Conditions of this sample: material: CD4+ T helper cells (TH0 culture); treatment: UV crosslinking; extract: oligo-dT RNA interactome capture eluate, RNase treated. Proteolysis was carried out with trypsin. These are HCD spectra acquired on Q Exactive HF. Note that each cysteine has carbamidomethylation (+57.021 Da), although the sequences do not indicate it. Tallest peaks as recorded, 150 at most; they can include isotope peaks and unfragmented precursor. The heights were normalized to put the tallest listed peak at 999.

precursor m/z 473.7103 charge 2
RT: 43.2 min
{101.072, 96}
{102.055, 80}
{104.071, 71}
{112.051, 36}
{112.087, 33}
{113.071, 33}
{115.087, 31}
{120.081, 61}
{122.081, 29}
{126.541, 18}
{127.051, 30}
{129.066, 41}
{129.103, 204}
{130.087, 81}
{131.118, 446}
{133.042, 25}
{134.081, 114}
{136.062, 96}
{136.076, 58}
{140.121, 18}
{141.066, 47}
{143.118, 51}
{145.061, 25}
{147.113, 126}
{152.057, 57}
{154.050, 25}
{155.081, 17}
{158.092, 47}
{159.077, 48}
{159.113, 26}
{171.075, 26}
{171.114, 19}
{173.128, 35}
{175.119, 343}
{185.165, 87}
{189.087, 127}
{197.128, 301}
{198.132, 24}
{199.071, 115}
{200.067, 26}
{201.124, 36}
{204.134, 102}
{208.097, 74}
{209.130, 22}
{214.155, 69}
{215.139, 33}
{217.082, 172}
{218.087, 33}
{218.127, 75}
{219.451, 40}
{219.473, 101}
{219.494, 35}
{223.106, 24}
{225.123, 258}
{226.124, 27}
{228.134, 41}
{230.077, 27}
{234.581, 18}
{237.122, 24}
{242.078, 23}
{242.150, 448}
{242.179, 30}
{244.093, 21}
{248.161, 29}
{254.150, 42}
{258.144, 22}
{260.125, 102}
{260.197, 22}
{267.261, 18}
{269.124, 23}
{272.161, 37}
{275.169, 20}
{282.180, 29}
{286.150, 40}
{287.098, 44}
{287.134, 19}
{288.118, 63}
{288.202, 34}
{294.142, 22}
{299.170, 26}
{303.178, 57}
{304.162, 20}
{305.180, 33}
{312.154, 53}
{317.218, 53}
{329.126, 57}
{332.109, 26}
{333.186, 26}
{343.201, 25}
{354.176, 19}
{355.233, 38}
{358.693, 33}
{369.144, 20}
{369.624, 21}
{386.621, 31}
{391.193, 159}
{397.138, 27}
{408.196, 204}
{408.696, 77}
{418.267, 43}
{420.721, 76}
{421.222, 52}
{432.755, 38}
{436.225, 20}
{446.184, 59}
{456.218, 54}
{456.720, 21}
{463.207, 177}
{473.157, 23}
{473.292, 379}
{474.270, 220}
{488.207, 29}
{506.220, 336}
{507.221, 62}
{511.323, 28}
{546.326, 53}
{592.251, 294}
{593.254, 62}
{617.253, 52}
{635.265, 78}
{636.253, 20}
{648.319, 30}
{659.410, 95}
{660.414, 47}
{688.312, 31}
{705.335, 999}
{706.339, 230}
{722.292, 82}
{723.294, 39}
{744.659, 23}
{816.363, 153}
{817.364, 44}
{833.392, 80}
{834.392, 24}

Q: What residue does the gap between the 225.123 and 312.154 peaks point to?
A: Here the gap is 87.031, a match for serine (S) with its residue mass of 87.032.

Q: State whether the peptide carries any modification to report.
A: Yes, the peptide carries cyclisation to pyroglutamate on the N-terminus.

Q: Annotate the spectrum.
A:
- y_1, 175.119
- y_2, 304.162
- y_3, 391.193
- y_4, 506.220
- y_5, 635.265
- y_6, 722.292
- b_2, 225.123
- b_3, 312.154
- y_1-NH3, 158.092
- y_2-H2O, 286.150
- y_2-NH3, 287.134
- y_4-H2O, 488.207
- y_5-H2O, 617.253
- b_2-NH3, 208.097
- b_3-H2O, 294.142
- a_2, 197.128
- internal-SED, 332.109
- immonium Q, 101.072
- immonium E, 102.055
- immonium R-NH3, 112.087
- a_2 isotope, 198.132
- b_2 isotope, 226.124
- y_4 isotope, 507.221
- y_6 isotope, 723.294

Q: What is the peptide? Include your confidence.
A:
1) [Gln->pyro-Glu]-QISEDSER - 99%

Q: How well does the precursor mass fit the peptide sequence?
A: A theoretical m/z of 473.7093 puts the error at +2.2 ppm.

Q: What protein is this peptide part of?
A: Msx2-interacting protein (SPEN, Q96T58), residues 1250 to 1257.